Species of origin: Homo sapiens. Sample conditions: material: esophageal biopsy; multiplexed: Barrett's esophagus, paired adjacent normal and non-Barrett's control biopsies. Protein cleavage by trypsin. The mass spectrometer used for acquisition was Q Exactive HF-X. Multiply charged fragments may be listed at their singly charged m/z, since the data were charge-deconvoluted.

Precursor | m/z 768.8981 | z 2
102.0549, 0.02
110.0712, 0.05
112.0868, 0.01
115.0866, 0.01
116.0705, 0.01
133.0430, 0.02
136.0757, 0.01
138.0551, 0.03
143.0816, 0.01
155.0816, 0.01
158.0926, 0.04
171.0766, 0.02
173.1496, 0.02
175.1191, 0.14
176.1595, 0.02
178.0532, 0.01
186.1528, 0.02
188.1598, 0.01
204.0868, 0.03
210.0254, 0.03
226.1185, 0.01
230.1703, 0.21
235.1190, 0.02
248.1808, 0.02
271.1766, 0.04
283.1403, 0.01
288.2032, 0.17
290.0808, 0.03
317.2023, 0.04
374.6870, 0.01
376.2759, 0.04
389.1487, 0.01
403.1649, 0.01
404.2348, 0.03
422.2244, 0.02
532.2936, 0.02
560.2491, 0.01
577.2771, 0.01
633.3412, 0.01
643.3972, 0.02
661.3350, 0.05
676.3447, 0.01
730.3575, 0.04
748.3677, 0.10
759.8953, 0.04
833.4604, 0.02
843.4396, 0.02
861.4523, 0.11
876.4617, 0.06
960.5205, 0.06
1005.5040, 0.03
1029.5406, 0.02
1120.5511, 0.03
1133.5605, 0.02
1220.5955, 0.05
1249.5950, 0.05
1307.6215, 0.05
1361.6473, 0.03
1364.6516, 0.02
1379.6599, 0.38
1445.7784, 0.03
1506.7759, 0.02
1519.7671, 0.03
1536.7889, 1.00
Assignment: [TMT6plex]-SSQESIVC[Carbamidomethyl]ELR
Certainty: 99%
PTMs: a TMT 6/10/11-plex tag on the N-terminus and carbamidomethylation on C8 | Molecular formula: C60[13C]4H110N17[15N]O23S | Matched intensity: 70% | Bond coverage: 10 of 10 | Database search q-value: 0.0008 | Measured neutral mass: 1535.782 Da | Order not fixed by the main ion series: none
Ion assignments: 175.1191 y1 | 288.2032 y2 | 577.2771 y4 | 676.3447 y5 | 876.4617 y7 | 1005.5040 y8 | 1133.5605 y9 | 1220.5955 y10 | 317.2023 b1 | 404.2348 b2 | 532.2936 b3 | 661.3350 b4 | 748.3677 b5 | 861.4523 b6 | 960.5205 b7 | 1120.5511 b8 | 1249.5950 b9 | 158.0926 y1-NH3 | 271.1766 y2-NH3 | 560.2491 y4-NH3 | 730.3575 b5-H2O | 843.4396 b6-H2O | 633.3412 a4 | 833.4604 a6 | 759.8953 precursor-H2O++ | 1536.7889 precursor | 389.1487 internal-VC[Carbamidomethyl]E | 403.1649 internal-C[Carbamidomethyl]EL | 102.0549 imm(E) | 112.0868 imm(R-NH3) | 133.0430 imm(C(cam)) | 230.1703 cleaved tag